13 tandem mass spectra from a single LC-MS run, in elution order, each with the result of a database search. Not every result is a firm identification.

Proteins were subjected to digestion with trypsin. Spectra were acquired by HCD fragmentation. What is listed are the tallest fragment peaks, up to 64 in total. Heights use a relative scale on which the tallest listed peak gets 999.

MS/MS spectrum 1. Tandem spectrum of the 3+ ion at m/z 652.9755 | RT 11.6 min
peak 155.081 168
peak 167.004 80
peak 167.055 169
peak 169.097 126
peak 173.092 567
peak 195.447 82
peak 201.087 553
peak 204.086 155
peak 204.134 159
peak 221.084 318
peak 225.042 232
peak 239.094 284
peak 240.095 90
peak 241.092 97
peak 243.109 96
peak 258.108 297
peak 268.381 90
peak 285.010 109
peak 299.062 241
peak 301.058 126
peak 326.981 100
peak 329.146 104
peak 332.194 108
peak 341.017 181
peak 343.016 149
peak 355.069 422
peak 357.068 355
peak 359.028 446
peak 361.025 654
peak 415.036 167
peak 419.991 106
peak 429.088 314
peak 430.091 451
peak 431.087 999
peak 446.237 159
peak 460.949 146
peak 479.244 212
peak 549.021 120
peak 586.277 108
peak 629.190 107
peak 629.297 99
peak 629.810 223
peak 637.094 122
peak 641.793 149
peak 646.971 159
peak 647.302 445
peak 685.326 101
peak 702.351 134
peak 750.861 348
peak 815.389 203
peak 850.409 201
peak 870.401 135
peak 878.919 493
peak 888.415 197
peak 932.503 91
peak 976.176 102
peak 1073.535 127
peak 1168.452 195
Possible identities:
1) AEGAQNQGQK(cam)GEGAQNQGK 65%
2) AEGAQNQGQKGE(cam)GAQNQGK 10%
These differ only in where the modification sits.
Marked peaks under the best match:
mz,ion
173.09,a2+
201.09,b2+
878.92,y17++
647.30,precursor-NH3+++
750.86,y14++
258.11,b3+
629.81,y12++
850.41,y16++
888.42,y9+
446.24,y4+
646.97,precursor-H2O+++
204.13,y2+
870.40,y9-H2O+
702.35,y7+
1073.54,y10+
332.19,y3+
329.15,b4+
685.33,y7-NH3+
629.30,y18+++
240.10,b3-H2O+

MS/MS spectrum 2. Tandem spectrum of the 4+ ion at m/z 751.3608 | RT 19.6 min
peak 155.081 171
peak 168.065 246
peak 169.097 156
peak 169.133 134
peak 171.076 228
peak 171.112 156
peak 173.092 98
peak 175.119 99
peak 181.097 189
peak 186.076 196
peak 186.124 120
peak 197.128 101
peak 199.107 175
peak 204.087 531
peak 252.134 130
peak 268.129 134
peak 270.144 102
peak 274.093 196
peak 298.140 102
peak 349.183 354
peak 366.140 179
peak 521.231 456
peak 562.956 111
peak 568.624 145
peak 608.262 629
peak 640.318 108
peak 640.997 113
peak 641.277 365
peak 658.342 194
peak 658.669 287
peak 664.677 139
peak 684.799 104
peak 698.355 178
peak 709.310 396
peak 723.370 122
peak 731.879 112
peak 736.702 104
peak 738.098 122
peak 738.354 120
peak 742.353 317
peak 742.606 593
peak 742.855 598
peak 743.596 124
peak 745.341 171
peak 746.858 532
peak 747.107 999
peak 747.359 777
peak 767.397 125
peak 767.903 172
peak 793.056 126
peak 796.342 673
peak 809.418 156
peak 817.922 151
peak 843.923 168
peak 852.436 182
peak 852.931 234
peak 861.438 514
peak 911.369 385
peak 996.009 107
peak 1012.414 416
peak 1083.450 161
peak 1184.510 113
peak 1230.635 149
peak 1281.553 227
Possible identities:
1) QEKPAEK(cam)PAETPVATSPTATDSTSGDSSR 20%
2) QEK(cam)PAEKPAETPVATSPTATDSTSGDSSR 20%
3) QE(cam)KPAEKPAETPVATSPTATDSTSGDSSR 10%
4) QEKPAEKPAE(cam)TPVATSPTATDSTSGDSSR 10%
These differ only in where the modification sits.
Marked peaks under the best match:
mz,ion
747.11,precursor-NH3++++
747.36,precursor-NH3++++ iso1
796.34,y8+
608.26,y6+
746.86,precursor-H2O++++
861.44,b16++
521.23,y5+
1012.41,y10+
709.31,y7+
911.37,y9+
641.28,y13++
349.18,y3+
852.93,b16-NH3++
1281.55,y13+
181.10,int TP-H2O
852.44,b16-H2O++
199.11,int TP
767.90,b14++ iso1
155.08,int AT-H2O
1083.45,y11+
169.10,int PA
171.11,int VA
817.92,b15++
169.13,int PV-CO
252.13,int PTA-H2O
767.40,b14++
723.37,b13-NH3++
1184.51,y12+
731.88,b13++
996.01,b19++
684.80,y14++
270.14,int PTA
298.14,int PAE
197.13,int PV
175.12,y1+
173.09,int AT

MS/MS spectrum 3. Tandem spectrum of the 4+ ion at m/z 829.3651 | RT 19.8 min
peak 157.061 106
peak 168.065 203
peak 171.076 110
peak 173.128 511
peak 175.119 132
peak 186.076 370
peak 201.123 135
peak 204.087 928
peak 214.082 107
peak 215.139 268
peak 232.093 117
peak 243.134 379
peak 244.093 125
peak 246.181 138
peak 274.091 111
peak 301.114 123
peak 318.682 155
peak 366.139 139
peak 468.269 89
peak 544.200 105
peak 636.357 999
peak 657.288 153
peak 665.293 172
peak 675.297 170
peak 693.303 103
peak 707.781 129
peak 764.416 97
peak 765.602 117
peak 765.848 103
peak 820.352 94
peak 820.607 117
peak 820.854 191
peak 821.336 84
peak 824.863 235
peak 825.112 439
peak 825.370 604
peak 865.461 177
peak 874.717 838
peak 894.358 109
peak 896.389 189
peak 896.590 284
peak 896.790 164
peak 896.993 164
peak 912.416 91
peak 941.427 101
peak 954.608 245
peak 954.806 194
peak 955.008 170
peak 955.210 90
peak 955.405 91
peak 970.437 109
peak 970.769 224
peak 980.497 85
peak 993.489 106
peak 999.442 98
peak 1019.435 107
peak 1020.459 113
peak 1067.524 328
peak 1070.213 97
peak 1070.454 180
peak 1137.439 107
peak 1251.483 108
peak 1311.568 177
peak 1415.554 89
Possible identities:
1) SGSSSSSIPESQSNHSN(deam)QSDSGVSDTQPAGHVR 35%
2) SGSSSSSIPESQSN(deam)HSNQSDSGVSDTQPAGHVR 35%
3) SGSSSSSIPESQ(deam)SNHSNQSDSGVSDTQPAGHVR 5%
4) SGSSSSSIPESQSNHSNQ(deam)SDSGVSDTQPAGHVR 5%
These differ only in where the modification sits.
Marked peaks under the best match:
mz,ion
636.36,y6+
874.72,y25+++
825.37,precursor-NH3++++ iso1
825.11,precursor-NH3++++
1067.52,y10+
824.86,precursor-H2O++++
970.77,y28+++ iso1
865.46,y8+
1311.57,y25++
675.30,b8-H2O+
318.68,y6++
175.12,y1+
301.11,b4-H2O+
232.09,b3+
970.44,y28+++
214.08,b3-H2O+
693.30,b8+
941.43,y27+++
999.44,y29+++
764.42,y7+
912.42,y26+++
468.27,y4+
980.50,y9+

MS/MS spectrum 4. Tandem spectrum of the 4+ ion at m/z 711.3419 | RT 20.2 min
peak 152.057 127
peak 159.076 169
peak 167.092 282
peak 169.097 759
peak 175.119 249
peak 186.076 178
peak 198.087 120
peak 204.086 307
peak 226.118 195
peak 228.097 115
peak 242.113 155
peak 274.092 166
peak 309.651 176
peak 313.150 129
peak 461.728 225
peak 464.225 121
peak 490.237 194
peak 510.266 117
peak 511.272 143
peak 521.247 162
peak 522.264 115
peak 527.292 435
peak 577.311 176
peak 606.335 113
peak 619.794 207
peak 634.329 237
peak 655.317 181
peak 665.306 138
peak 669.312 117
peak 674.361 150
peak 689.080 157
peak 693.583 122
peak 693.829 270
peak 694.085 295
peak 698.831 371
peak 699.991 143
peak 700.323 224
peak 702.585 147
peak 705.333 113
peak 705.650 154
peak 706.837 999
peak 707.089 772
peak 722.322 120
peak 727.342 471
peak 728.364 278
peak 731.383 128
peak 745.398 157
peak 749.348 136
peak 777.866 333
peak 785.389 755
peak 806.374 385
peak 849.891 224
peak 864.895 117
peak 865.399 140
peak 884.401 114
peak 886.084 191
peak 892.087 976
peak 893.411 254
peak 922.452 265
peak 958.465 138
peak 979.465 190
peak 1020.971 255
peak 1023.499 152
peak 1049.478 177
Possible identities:
1) APPQTHLPSGASSGTGSASATH(cam)GGGSPPGTR 65%
Marked peaks:
mz,ion
706.84,precursor-H2O++++
892.09,y29+++
707.09,precursor-NH3++++
169.10,b2+
785.39,y9+
727.34,y16++
527.29,y5+
806.37,y18++
698.83,y15++
777.87,y17++
694.09,y30++++ iso2
728.36,y8+
693.83,y30++++ iso1
1020.97,b22-NH3++
893.41,y20++
175.12,y1+
700.32,y24+++ iso1
849.89,y19++
619.79,y13++
226.12,int PQ
490.24,y10++
979.47,y10+
655.32,y14++
1049.48,y24++
577.31,int PQTHL
159.08,int AS
745.40,b7+
242.11,int PSG
674.36,int PPQTHL
699.99,y24+++
313.15,int PSGA
693.58,y30++++
464.23,int PQTH
510.27,y5-NH3+
884.40,y20-H2O++

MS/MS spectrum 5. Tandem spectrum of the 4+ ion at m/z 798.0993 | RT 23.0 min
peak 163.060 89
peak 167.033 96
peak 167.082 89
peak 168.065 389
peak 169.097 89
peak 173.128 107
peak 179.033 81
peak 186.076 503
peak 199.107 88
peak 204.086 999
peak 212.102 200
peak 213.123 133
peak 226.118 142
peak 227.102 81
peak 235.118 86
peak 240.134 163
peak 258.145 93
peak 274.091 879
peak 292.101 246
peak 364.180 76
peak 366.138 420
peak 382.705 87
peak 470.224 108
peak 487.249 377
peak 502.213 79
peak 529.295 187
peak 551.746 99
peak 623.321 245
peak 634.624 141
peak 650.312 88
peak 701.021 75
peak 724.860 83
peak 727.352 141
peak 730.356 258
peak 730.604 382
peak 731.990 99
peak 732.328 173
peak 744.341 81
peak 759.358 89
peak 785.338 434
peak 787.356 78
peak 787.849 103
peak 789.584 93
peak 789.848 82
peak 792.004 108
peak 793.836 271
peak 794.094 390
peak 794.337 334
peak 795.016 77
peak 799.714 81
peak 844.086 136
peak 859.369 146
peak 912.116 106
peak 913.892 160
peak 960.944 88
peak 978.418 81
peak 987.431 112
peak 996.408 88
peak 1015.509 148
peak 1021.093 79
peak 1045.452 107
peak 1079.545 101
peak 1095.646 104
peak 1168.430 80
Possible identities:
1) KEEDLEDKN(deam)NFGAEPPHQNGEC(cam)YPNEK 60%
2) KEEDLEDKNN(deam)FGAEPPHQNGEC(cam)YPNEK 20%
These differ only in where the modification sits.
Marked peaks under the best match:
mz,ion
785.34,y13++
487.25,y4+
793.84,precursor-NH3++++
732.33,b19+++ iso1
240.13,b2-H2O+
913.89,y16++
859.37,b7+
987.43,y17++
470.22,y4-NH3+
551.75,b9++
731.99,b19+++
258.15,b2+
996.41,y8+
650.31,y5+
978.42,y17-H2O++
744.34,b6+
1021.09,y26+++
502.21,b4+

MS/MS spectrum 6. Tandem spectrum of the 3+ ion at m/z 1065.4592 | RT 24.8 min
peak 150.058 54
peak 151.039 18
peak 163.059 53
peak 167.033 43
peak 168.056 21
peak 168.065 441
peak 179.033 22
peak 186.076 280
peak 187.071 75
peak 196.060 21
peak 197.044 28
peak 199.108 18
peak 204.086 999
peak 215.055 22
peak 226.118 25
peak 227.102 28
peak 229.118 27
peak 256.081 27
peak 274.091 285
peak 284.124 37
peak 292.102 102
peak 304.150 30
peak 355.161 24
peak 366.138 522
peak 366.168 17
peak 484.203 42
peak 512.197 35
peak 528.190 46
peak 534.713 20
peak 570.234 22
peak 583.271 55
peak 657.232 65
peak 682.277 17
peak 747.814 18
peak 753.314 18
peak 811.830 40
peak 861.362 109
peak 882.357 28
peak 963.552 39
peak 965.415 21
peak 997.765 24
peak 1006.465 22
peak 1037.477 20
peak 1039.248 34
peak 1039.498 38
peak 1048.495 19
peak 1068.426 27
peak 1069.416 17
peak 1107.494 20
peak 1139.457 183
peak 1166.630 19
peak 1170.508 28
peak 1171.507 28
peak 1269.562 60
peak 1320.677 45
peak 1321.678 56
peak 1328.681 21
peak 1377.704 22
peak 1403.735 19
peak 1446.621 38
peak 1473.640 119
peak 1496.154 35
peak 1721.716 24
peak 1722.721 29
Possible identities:
1) GAHGETEAEEGAPEGAEVPQGGEETSGAQQVEG 90%
Matched intensity: 16% | Backbone bonds with an ion: 8 of 32
Marked peaks:
mz,ion
1139.46,b12+
1473.64,y15+
861.36,b18++
187.07,y2-H2O+
811.83,b17++
304.15,y3+
1722.72,b18+ iso1
882.36,b9+
1068.43,b11+
1721.72,b18+
570.23,b12++
965.42,b20-NH3++
534.71,b11++
753.31,b8+
682.28,b7+

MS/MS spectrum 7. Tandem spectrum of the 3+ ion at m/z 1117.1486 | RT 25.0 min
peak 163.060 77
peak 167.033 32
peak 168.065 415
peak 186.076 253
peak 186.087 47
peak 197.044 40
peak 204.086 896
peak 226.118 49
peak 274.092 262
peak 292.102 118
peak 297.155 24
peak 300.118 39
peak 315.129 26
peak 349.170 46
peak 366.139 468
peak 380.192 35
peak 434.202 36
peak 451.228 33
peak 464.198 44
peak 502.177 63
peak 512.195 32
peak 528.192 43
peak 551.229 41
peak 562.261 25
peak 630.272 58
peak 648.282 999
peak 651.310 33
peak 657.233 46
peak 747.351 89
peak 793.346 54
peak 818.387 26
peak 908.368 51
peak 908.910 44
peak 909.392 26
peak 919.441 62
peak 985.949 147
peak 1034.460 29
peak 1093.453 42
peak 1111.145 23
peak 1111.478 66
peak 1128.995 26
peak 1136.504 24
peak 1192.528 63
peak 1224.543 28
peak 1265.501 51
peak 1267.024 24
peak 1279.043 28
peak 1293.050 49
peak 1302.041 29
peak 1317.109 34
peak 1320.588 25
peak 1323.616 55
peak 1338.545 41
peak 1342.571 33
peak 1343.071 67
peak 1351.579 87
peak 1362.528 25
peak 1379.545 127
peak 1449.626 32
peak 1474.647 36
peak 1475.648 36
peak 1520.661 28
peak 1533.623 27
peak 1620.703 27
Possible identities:
1) NAEQN(-nh3)GPVDGQGDNPGPQAAEQGTDTAVPSDSDK 40%
2) NAEQ(-nh3)NGPVDGQGDNPGPQAAEQGTDTAVPSDSDK 30%
These differ only in where the modification sits.
Marked peaks under the best match:
mz,ion
648.28,y6+
985.95,y20++
1379.55,b14+
747.35,y7+
1111.48,precursor-NH3+++
1192.53,y12+
502.18,int PSDSD
919.44,y9+
630.27,y6-H2O+
793.35,b8+
1265.50,b13+
908.37,b9+
186.09,b2+
349.17,y3+
908.91,y18++
464.20,y4+
1093.45,b11+
551.23,y5+
300.12,int PSD
380.19,int PGPQ
451.23,int PGPQA
1449.63,y14+
1034.46,y10+
1279.04,y26++
1520.66,y15+
1533.62,b16+
1129.00,y23++
818.39,y8+
315.13,b3+
1362.53,b14-NH3+
1320.59,y13+
297.16,int PQA
1111.15,precursor-H2O+++

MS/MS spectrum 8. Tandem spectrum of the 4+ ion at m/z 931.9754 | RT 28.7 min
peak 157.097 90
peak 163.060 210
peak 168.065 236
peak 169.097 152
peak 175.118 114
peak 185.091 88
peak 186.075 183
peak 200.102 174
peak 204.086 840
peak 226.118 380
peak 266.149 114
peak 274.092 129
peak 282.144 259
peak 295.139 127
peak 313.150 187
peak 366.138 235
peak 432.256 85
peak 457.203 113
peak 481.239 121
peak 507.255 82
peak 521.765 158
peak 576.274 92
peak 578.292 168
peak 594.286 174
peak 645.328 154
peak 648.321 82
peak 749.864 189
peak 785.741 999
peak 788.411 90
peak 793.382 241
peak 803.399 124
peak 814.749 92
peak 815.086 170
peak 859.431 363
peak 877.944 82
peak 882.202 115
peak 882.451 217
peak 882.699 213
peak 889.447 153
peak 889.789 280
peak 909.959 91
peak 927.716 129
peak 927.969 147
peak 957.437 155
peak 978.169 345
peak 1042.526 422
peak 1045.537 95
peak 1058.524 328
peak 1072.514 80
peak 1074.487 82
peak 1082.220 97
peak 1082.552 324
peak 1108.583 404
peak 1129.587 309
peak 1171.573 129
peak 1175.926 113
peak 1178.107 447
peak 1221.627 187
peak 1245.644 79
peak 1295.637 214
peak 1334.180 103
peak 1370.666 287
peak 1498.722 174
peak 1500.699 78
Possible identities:
1) AQP(ox)PAPQSPPAPQSPPAGTLSGLSQTHPSQQHVGLSR 35%
2) AQPP(ox)APQSPPAPQSPPAGTLSGLSQTHPSQQHVGLSR 5%
These differ only in where the modification sits.
Marked peaks under the best match:
mz,ion
785.74,y23+++
1178.11,y23++
1108.58,y10+
226.12,int PQ
978.17,y29+++
1058.52,b11+
1082.55,y32+++ iso1
1129.59,y22++
1370.67,b14+
889.79,y26+++
282.14,int P(ox)PA
793.38,b8+
882.45,y35++++ iso1
882.70,y35++++ iso2
1221.63,y24++
313.15,b3+
200.10,b2+
594.29,int P(ox)PAPQS
815.09,y24+++ iso1
578.29,b6+
169.10,int PA
927.97,precursor-NH3++++ iso1
927.72,precursor-NH3++++
295.14,b3-H2O+
481.24,b5+
882.20,y35++++
175.12,y1+
266.15,y7+++
1175.93,y35+++
1334.18,y26++
1082.22,y32+++
1045.54,y20++
814.75,y24+++
909.96,y17++
157.10,int VG
185.09,int SP
432.26,y4+
507.26,int P(ox)PAPQ
1245.64,y11+

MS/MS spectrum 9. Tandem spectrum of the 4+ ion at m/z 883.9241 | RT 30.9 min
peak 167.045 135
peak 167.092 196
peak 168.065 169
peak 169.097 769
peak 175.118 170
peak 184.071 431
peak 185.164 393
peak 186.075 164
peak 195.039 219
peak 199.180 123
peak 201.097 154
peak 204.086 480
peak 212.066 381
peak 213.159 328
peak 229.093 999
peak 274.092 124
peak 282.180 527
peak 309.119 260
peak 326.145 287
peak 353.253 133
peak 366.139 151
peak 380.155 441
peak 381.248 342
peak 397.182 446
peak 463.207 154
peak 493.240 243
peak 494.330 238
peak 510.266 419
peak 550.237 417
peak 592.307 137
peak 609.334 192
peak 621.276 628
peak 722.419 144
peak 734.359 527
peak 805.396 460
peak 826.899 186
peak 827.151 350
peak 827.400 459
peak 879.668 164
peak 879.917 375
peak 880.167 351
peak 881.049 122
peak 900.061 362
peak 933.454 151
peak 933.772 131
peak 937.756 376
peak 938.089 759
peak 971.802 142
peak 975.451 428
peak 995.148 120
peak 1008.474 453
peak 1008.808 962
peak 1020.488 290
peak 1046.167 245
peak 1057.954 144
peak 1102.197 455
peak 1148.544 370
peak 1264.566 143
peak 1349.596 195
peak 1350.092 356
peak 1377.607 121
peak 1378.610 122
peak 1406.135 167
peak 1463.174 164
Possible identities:
1) NNPAIVIIGNNGQIH(cam)YDHQNDGASQALASC(cam)QR 35%
2) NNPAIVIIGNNGQIHYDH(cam)QNDGASQALASC(cam)QR 30%
3) NNPAIVIIGNNGQIHYD(cam)HQNDGASQALASC(cam)QR 5%
These differ only in where the modification sits.
Marked peaks under the best match:
mz,ion
229.09,b2+
1008.81,y27+++ iso1
169.10,int PA
938.09,y25+++ iso1
621.28,y5+
282.18,int PAI
734.36,y6+
805.40,y7+
827.40,y30++++ iso2
1102.20,y30+++
1008.47,y27+++
397.18,b4+
380.16,b4-NH3+
975.45,y26+++
510.27,b5+
550.24,y4+
185.16,int IV-CO
212.07,b2-NH3+
937.76,y25+++
879.92,precursor-NH3++++ iso1
1148.54,y11+
900.06,y24+++
1350.09,y24++ iso1
880.17,precursor-NH3++++ iso2
827.15,y30++++ iso1
381.25,int PAIV
213.16,int IV
1020.49,y9+
326.15,b3+
309.12,b3-NH3+
1046.17,y28+++
493.24,b5-NH3+
494.33,int PAIVI
1349.60,y24++
609.33,b6+
826.90,y30++++
175.12,y1+
1406.14,y25++
879.67,precursor-NH3++++
463.21,y3+
201.10,a2+
933.45,y8+
722.42,b7+
1057.95,y18++
592.31,b6-NH3+
933.77,b26+++
881.05,y23+++
1378.61,y13+ iso1
1377.61,y13+
995.15,b28+++

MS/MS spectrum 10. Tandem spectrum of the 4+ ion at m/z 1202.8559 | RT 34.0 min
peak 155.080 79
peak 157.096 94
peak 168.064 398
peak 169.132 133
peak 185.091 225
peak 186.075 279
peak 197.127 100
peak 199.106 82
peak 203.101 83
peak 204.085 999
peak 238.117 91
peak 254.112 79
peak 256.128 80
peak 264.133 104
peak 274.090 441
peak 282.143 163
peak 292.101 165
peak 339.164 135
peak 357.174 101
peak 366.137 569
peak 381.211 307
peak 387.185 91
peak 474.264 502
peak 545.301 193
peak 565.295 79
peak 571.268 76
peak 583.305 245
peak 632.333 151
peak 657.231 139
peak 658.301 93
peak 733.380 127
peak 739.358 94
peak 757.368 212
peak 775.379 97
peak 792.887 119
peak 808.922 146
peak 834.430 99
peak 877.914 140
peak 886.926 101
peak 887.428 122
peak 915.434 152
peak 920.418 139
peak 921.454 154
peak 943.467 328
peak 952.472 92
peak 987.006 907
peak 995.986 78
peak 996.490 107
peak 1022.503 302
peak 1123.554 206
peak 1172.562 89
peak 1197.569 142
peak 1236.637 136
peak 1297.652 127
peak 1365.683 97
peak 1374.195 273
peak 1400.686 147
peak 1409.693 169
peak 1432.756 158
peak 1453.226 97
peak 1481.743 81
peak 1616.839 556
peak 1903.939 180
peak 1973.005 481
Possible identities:
1) TVLYPYC(cam)APYALELDYRQNLIQKELTGYNADVIC(cam)LQEVDR as its M+1 isotope 20%
2) TVLYPYC(cam)APYALELDYRQNLIQKELTGYNADVIC(cam)LQ(deam)EVDR 15%
3) LTGGQMC(cam)RPHLLHSPGLPWLDGGKAALSAAAAHHHNPWTVSPFSK 5%
Marked peaks under the best match: none

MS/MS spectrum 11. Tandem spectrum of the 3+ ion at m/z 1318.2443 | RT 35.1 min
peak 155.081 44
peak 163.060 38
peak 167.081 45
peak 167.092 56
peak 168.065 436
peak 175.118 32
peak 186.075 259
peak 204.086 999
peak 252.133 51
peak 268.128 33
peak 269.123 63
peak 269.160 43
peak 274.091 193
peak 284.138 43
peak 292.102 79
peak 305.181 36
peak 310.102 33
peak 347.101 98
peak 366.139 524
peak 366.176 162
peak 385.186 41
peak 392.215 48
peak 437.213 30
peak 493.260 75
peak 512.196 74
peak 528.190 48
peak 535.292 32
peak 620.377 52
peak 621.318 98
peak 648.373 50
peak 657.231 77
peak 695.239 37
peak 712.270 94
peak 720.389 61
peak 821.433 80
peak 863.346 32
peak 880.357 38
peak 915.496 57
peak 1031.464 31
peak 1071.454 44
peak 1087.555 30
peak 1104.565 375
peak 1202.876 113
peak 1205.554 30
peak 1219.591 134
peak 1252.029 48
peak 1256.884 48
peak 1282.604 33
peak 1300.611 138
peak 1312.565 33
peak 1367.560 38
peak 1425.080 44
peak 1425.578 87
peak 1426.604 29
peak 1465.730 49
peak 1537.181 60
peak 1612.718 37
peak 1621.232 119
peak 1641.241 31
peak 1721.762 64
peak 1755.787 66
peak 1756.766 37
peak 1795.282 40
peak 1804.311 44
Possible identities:
1) ADC(cam)PPGNPAPTSNH(cam)GPDATEAEEDFVDPWTVQTSSAK 15%
2) ADC(cam)PPGNPAPTSNHGPDATE(cam)AEEDFVDPWTVQTSSAK 5%
3) ADC(cam)PPGNPAPTSNHGPDATEAE(cam)EDFVDPWTVQTSSAK 5%
4) ADC(cam)PPGNPAPTSNHGPDATEAEE(cam)DFVDPWTVQTSSAK 5%
These differ only in where the modification sits.
Marked peaks under the best match:
mz,ion
1104.57,y10+
366.18,int PPGN
1219.59,y11+
1621.23,y30++
1202.88,y34+++
347.10,b3+
621.32,y6+
712.27,b7+
1425.58,b27++ iso1
821.43,y8+
493.26,y5+
269.12,int PGN
720.39,y7+
1537.18,y28++
252.13,int PPG
1465.73,y13+
392.22,y4+
1425.08,b27++
385.19,int PWT
1795.28,y34-NH3++
1367.56,b26++
880.36,b9+
1612.72,y30-NH3++
695.24,b7-NH3+
305.18,y3+
1312.57,precursor-NH3+++
437.21,int PGNPA

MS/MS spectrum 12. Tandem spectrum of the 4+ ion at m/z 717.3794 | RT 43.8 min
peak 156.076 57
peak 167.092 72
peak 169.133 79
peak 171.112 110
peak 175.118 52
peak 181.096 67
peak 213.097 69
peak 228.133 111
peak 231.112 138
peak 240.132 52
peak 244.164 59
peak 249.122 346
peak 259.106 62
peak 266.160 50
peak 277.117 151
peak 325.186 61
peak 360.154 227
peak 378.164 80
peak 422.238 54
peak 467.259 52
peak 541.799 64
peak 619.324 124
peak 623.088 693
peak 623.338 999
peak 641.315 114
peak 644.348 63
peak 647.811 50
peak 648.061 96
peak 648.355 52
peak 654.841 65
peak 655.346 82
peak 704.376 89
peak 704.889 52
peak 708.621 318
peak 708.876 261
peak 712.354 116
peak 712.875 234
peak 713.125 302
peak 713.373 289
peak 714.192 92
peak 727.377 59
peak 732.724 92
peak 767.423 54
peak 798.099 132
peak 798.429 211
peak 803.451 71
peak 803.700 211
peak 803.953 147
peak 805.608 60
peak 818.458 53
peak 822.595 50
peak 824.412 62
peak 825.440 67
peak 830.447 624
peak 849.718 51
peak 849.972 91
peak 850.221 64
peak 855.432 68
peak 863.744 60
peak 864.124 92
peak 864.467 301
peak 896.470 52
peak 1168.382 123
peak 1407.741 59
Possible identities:
1) EFTPPVQAAYQKVVAGVANALAHKYH(cam) 20%
2) EFTPPVQAAYQKVVAGVANALAH(cam)KYH 10%
3) EFTPPVQAAYQKVVAGVANALAHK(cam)YH 10%
These differ only in where the modification sits.
Marked peaks under the best match:
mz,ion
623.34,y23++++ iso1
623.09,y23++++
830.45,y23+++
249.12,a2+
713.13,precursor-NH3++++
713.37,precursor-NH3++++ iso1
712.88,precursor-H2O++++
360.15,b3-H2O+
798.43,y22+++ iso1
277.12,b2+
798.10,y22+++
619.32,y11++
712.35,y5+
641.32,y4+
228.13,int VAG
864.12,y24+++
732.72,y20+++
704.38,y13++
655.35,y12++ iso1
378.16,b3+
213.10,y1+
825.44,y6+
654.84,y12++
259.11,b2-H2O+
325.19,int PVQ
1407.74,y13+
422.24,int PPVQ
467.26,int PVQAA
896.47,y7+

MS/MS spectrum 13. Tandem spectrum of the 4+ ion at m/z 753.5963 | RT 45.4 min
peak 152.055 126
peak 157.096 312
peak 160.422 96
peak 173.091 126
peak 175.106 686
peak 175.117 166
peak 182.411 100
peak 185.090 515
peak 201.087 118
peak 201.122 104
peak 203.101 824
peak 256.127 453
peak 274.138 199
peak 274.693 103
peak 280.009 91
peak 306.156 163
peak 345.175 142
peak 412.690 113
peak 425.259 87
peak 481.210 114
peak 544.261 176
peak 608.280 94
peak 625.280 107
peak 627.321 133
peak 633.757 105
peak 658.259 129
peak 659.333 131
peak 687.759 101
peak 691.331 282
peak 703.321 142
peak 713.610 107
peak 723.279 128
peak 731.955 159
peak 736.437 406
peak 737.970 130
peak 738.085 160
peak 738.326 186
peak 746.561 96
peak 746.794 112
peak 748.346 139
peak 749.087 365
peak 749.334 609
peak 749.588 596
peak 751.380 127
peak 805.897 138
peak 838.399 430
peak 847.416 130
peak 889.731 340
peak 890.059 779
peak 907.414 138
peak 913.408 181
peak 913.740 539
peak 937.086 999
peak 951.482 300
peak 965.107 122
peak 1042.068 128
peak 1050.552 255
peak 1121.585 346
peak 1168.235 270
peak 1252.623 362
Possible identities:
1) TTAAGSGHPTSC(cam)C(cam)SAAEIMAVLFFHTMR 90%
Matched intensity: 67% | Backbone bonds with an ion: 12 of 27
Marked peaks:
mz,ion
937.09,y26+++
203.10,b2+
890.06,y24+++ iso1
175.11,a2+
749.33,precursor-NH3++++
749.59,precursor-NH3++++ iso1
913.74,y25+++ iso1
185.09,b2-H2O+
256.13,b3-H2O+
838.40,y6+
749.09,precursor-H2O++++
1252.62,y10+
1121.59,y9+
889.73,y24+++
951.48,y7+
691.33,y5+
1050.55,y8+
274.14,b3+
913.41,y25+++
544.26,y4+
175.12,y1+
306.16,y2+
345.18,b4+
173.09,int TA
201.09,int AE